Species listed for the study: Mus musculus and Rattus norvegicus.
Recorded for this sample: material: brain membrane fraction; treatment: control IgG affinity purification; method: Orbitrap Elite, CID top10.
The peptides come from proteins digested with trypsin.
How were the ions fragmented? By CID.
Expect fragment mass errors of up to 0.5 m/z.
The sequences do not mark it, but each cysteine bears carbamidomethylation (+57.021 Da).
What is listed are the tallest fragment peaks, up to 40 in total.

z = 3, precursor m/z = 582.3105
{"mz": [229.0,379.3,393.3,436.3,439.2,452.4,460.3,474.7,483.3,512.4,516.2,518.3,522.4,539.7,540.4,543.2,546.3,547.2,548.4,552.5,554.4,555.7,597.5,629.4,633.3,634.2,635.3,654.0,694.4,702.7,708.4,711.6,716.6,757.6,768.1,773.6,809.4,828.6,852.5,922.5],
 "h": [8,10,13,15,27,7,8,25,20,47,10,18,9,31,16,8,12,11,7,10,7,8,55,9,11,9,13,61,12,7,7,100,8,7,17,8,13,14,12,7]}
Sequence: (pyro)-QVLDIDLHAQIHFGR, 99%
PTMs: cyclisation to pyroglutamate on the N-terminus | Monoisotopic mass: 1743.9057 Da | Intensity explained: 59% | Backbone bonds with an ion: 10 of 14
Assignments: 379.3 y3; 439.2 b4; 483.3 y8^2+; 512.4 y13^3+; 516.2 y4; 539.7 y9^2+; 552.5 b5; 597.5 y10^2+; 629.4 y5; 654.0 y11^2+; 711.6 y12^2+; 768.1 y13^2+; 828.6 y7